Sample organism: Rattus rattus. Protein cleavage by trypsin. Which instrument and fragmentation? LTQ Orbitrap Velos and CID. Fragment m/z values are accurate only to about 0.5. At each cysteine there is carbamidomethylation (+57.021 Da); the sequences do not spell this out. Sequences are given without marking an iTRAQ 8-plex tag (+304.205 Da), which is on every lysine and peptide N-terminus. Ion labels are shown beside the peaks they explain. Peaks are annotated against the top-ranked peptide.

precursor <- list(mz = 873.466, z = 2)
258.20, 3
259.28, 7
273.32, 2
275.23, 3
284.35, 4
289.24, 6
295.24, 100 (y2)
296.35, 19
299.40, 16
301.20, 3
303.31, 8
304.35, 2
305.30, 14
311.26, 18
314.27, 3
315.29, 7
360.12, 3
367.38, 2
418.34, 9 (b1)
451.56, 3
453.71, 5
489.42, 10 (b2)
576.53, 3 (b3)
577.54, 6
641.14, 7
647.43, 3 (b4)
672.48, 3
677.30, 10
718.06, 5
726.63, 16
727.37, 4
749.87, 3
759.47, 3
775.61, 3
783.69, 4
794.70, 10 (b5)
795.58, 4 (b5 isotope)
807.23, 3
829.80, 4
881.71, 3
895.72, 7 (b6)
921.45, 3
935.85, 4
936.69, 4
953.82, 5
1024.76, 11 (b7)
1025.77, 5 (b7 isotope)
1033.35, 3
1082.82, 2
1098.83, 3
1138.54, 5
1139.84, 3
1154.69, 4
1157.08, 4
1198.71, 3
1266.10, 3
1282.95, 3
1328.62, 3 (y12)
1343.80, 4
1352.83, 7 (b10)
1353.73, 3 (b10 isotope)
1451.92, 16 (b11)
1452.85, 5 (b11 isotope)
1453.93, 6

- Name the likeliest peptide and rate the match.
  1. LASAFTEEQAVLY, 99%